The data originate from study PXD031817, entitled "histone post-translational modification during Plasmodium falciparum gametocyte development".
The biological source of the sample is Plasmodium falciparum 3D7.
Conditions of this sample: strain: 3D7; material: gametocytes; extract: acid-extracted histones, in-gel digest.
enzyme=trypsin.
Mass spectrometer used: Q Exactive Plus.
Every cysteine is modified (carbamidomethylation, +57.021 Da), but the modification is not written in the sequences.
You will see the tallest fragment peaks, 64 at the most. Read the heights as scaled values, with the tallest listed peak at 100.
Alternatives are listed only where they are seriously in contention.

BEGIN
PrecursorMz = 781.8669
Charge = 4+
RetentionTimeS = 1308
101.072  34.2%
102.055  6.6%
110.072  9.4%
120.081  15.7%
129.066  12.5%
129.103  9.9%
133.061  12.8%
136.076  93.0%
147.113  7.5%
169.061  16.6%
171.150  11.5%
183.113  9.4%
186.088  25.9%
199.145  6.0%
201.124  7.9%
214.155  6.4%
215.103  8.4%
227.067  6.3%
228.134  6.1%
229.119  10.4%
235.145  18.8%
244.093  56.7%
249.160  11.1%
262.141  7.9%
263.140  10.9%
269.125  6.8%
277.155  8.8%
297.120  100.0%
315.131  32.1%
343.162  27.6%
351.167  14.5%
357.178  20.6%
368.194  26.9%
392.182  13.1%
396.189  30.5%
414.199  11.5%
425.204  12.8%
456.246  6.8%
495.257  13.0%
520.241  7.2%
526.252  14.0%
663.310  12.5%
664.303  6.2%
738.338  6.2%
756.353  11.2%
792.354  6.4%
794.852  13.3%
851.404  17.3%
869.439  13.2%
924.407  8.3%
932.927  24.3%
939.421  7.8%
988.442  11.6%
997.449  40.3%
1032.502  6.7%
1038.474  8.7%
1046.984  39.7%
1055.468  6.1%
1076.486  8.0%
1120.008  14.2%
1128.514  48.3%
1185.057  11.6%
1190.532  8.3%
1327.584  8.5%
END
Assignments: 297.120 (b3-H2O+); 136.076 (imm(Y)); 244.093 (internal DQ); 1128.514 (y17++); 997.449 (y15++); 1046.984 (y16++); 101.072 (imm(Q)); 315.131 (b3+); 396.189 (b4-H2O+); 343.162 (internal VDQ); 186.088 (internal GQ); 932.927 (y14++); 357.178 (internal DQI); 235.145 (internal YV-CO); 169.061 (b2-H2O+); 120.081 (imm(F)); 1120.008 (y17-NH3++); 526.252 (y4+); 794.852 (y12++); 869.439 (b8+); 392.182 (internal YVE); 495.257 (b5-H2O+); 425.204 (y3+); 663.310 (y5+); 988.442 (y15-H2O++); 1185.057 (y18++); 171.150 (internal VV-CO); 414.199 (b4+); 756.353 (b7+); 249.160 (internal IY-CO); 263.140 (internal YV); 229.119 (internal VE); 129.103 (y1-H2O+); 110.072 (imm(H)); 277.155 (internal IY); 1038.474 (y16-NH3++); 1327.584 (y10+); 215.103 (internal VD); 924.407 (y14-NH3++); 1190.532 (y9+); 1076.486 (y8+); 201.124 (internal VE-CO); 262.141 (y2+); 939.421 (y7+); 147.113 (y1+); 520.241 (internal DQIY); 456.246 (internal VDQI); 1032.502 (b9+); 102.055 (a1+); 792.354 (y6+); 664.303 (y10++); 738.338 (b7-H2O+); 228.134 (internal QV); 199.145 (internal VV)
ID: EGQVVDQIYVEYINFHNHFEHTYDK
Probability: 99%
Alternatives: none
Formula: C143H198N36O44
Share of listed intensity explained: 89%
Backbone bonds with an ion: 18 of 24
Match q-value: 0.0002